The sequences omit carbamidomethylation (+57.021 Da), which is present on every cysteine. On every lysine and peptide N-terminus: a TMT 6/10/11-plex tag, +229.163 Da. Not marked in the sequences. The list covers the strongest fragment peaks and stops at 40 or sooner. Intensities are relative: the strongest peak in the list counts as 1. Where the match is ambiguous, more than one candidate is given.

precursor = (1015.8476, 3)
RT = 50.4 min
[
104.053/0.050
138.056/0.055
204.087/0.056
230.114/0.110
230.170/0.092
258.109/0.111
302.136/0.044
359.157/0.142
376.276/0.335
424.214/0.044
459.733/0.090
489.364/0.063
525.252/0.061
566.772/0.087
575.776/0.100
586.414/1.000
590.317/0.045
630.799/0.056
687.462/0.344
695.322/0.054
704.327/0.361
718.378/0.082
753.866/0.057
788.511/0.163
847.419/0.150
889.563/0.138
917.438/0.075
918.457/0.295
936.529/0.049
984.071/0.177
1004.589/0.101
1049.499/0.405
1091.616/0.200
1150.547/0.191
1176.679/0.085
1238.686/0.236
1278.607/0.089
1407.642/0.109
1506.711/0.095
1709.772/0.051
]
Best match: TQMQEAMTQEVSDVFSDTTTPIK
Match confidence: 99%
Chemical formula: C124[13C]8H215N29[15N]2O46S2; Calculated monoisotopic mass: 3044.5088 Da; Cleavages seen: 18 of 22; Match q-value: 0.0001; Source protein: Vinculin (Vcl, P85972); Residues: 585-607; Species: Rattus norvegicus; Neutral mass: 3044.521 Da; Order not fixed by the main ion series: T1-M3, S12-V14
Fragment annotation:
m/z 586.414: y3
m/z 1049.499: b7
m/z 687.462: y4
m/z 376.276: y1
m/z 918.457: b6
m/z 1238.686: y9
m/z 1091.616: y8
m/z 1150.547: b8
m/z 788.511: y5
m/z 847.419: b5
m/z 359.157: internal TQE
m/z 889.563: y6
m/z 258.109: internal QE
m/z 230.114: internal TQ
m/z 1407.642: b10
m/z 1004.589: y7
m/z 1506.711: b11
m/z 230.170: whole tag
m/z 1278.607: b9
m/z 718.378: b4
m/z 489.364: y2
m/z 104.053: immonium M
m/z 590.317: b3
m/z 302.136: internal VSD

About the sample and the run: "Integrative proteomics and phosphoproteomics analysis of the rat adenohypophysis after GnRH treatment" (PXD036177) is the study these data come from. Species: Rattus norvegicus. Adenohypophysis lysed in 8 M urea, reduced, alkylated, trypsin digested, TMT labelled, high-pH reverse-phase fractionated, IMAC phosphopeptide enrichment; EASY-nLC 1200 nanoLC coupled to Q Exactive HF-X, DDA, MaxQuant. Sample conditions: material: adenohypophysis; multiplexed conditions: negative control and GnRH (gonadorelin) treated. The digesting enzyme was trypsin. The fragments were produced by HCD.